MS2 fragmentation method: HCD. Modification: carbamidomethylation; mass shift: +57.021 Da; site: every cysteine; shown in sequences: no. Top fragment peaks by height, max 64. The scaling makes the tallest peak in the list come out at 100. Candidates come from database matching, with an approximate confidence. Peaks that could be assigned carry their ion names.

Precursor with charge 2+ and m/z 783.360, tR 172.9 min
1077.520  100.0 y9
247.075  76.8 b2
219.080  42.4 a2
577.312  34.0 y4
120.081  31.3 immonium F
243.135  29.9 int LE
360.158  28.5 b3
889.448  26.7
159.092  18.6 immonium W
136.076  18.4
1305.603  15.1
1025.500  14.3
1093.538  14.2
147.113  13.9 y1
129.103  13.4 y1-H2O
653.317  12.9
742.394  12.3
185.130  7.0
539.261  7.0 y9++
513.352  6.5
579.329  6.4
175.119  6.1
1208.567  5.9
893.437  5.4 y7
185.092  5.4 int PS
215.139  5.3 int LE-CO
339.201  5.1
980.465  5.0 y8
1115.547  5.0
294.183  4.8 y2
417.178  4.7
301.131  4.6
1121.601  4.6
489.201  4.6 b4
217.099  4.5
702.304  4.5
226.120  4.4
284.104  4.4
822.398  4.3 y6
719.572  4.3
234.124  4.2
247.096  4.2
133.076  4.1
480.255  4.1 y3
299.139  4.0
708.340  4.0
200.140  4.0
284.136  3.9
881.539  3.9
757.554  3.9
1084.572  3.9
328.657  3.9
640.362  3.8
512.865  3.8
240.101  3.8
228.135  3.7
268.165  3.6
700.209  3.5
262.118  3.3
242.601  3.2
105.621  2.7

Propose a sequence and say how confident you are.
N[+0.9840]MLEPSANMPWFK
ID confidence: 99%

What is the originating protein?
Elongation factor 1-alpha 1 (EEF1A1, P68104), residues 200 to 212 (other genes whose proteins hold it: 1).